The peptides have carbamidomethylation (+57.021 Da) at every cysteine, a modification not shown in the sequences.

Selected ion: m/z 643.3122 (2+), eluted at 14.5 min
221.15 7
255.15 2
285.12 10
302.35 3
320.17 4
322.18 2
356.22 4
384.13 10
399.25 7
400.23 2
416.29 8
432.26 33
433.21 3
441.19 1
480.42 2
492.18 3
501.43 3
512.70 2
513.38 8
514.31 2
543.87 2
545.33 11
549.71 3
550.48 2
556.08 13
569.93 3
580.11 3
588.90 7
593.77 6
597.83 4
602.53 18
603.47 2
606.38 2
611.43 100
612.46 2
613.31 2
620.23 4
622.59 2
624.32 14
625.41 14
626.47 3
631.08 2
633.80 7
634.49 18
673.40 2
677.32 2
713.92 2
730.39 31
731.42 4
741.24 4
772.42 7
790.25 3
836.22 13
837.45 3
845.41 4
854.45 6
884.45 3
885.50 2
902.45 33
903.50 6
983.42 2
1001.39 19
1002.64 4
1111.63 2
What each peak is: {"y8": 902.45, "y3": 432.26, "y6": 730.39, "y9": 1001.39, "parent-H2O++": 634.49, "b5": 556.08, "y4": 545.33, "b2": 285.12, "b3": 384.13, "b8": 854.45, "y8 isotope": 903.50, "y7": 845.41, "y6 isotope": 731.42, "a3": 356.22, "b7": 741.24, "y9++": 501.43, "y8-H2O": 884.45, "y10++": 569.93, "y3 isotope": 433.21, "b6": 613.31, "y5": 673.40, "b4": 441.19}
Match: M[Oxidation]HVGDGKLPCR, very strong
Mods: oxidation on M1; Chemical formula: C52H88N18O16S2; Calculated mass: 1284.6067 Da; Precursor mass error: +2.4 ppm; Matched intensity: 44%; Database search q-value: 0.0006; Protein's organism: Mus musculus; Precursor neutral mass: 1284.610 Da

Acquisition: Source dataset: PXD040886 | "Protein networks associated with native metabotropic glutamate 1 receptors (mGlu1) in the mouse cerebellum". Source organism: Mus musculus. Digestion protease: trypsin. Precursors were fragmented using CID; instrument: LTQ Orbitrap. Low-resolution MS/MS; allow 0.5 m/z on fragment masses.